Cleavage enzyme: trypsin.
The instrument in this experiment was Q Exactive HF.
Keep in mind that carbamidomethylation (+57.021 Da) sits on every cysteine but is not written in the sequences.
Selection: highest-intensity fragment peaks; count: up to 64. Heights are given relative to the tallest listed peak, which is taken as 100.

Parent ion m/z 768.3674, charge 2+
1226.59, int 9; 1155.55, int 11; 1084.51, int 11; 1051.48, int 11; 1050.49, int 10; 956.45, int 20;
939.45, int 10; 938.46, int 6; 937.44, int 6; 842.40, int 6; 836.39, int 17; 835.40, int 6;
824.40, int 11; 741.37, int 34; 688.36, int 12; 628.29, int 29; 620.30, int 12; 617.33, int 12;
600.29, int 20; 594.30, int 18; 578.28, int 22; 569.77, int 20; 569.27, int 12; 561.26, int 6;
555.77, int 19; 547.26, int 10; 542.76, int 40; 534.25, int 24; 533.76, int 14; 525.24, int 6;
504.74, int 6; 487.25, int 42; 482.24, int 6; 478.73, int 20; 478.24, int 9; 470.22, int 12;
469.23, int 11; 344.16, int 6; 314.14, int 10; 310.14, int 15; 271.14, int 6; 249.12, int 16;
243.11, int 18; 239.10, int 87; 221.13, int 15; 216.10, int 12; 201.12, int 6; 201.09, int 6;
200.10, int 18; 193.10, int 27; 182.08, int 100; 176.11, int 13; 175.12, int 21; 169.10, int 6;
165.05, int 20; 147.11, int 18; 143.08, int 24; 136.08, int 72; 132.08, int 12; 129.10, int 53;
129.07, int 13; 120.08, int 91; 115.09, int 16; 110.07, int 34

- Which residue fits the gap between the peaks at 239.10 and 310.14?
  A gap of 71.04 fits alanine (A), residue mass 71.04.

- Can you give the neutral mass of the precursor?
  Evaluating 2 × (m/z − 1.00728) gives 1534.720 Da.

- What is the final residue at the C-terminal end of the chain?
  Tyrosine (Y)

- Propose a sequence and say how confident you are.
  FTNQHITNQAAAGY
Posterior probability: 0.99

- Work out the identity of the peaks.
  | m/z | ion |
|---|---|
| 182.08 | y1 |
| 239.10 | y2 |
| 310.14 | y3 |
| 249.12 | b2 |
| 628.29 | b5 |
| 741.37 | b6 |
| 956.45 | b8 |
| 478.73 | b8²⁺ |
| 1084.51 | b9 |
| 542.76 | b9²⁺ |
| 1155.55 | b10 |
| 578.28 | b10²⁺ |
| 1226.59 | b11 |
| 824.40 | b7-H2O |
| 938.46 | b8-H2O |
| 470.22 | b8-NH3²⁺ |
| 533.76 | b9-H2O²⁺ |
| 534.25 | b9-NH3²⁺ |
| 569.27 | b10-H2O²⁺ |
| 569.77 | b10-NH3²⁺ |
| 221.13 | a2 |
| 600.29 | a5 |
| 115.09 | int. AA-CO |
| 129.07 | int. AG |
| 143.08 | int. AA |
| 200.10 | int. QA |
| 216.10 | int. TN |
| 243.11 | int. NQ |
| 271.14 | int. QAA |
| 314.14 | int. NQA |
| 344.16 | int. TNQ |
| 110.07 | H immonium |
| 120.08 | F immonium |
| 136.08 | Y immonium |